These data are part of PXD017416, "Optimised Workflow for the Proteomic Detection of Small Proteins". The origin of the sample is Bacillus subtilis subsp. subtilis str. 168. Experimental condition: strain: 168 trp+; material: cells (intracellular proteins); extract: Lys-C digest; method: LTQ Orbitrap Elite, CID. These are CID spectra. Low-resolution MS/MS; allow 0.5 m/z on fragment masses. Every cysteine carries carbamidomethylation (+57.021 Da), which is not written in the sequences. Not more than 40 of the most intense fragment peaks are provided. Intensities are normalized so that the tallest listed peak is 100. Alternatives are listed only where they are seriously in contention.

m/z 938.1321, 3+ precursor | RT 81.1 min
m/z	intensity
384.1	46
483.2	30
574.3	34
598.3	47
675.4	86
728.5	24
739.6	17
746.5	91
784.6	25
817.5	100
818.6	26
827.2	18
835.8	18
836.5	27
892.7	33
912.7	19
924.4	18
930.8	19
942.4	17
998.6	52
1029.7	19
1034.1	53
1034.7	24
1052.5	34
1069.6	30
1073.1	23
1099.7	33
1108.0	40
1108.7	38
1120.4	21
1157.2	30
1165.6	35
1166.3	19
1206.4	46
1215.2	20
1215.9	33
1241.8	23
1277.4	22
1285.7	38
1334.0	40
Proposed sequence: [+26.0157]-EEVVDPEDIDM[+15.9949]LQDLVLAATNEALK 40%; alternatively none of these 60%
Measured neutral mass: 2811.374 Da
Fragment assignments: y8+ = 817.5, y7+ = 746.5, y6+ = 675.4, b18++ = 1034.1, b17++ = 998.6, b5+ = 598.3, b3+ = 384.1, b24++ = 1334.0, y20++ = 1108.0, y21++ = 1165.6, b9+ = 1052.5, y5+ = 574.3, b15++ = 892.7, b4+ = 483.2, b19++ = 1069.6, y8+ isotope = 818.6, y7-H2O+ = 728.5, b22++ = 1241.8, b23++ = 1277.4, b20++ = 1120.4, y22++ = 1215.2, y10+ = 1029.7, b14++ = 835.8, b16++ = 942.4